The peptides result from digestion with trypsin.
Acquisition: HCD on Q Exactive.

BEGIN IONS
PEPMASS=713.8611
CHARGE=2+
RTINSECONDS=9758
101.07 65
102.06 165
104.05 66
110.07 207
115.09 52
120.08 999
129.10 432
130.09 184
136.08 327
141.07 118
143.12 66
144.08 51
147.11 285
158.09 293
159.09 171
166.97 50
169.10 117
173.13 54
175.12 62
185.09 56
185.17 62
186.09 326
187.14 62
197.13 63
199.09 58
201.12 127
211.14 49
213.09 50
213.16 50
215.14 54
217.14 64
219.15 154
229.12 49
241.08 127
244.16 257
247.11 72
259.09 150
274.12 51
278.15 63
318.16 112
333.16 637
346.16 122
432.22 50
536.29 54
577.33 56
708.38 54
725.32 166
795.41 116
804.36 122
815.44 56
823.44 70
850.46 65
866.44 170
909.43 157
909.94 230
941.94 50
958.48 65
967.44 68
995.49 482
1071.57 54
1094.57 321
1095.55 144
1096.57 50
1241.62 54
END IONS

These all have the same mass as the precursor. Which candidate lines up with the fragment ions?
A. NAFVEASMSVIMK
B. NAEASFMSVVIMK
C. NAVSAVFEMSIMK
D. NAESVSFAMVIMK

Option A. Matched b and y ion counts: 12 for A, 4 for B, 4 for C and 4 for D.

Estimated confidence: 99%
Annotated peaks:
y1 147.11
y2 278.15
y5 577.33
y6 708.38
y7 795.41
y8 866.44
y9 995.49
y10 1094.57
y11 1241.62
b2 186.09
b3 333.16
b4 432.22
y1-H2O 129.10
y1-NH3 130.09
a2 158.09
internal VI-CO 185.17
internal VE-CO 201.12
internal VI 213.16
internal VE 229.12
Imm-E 102.06
Imm-M 104.05
Imm-F 120.08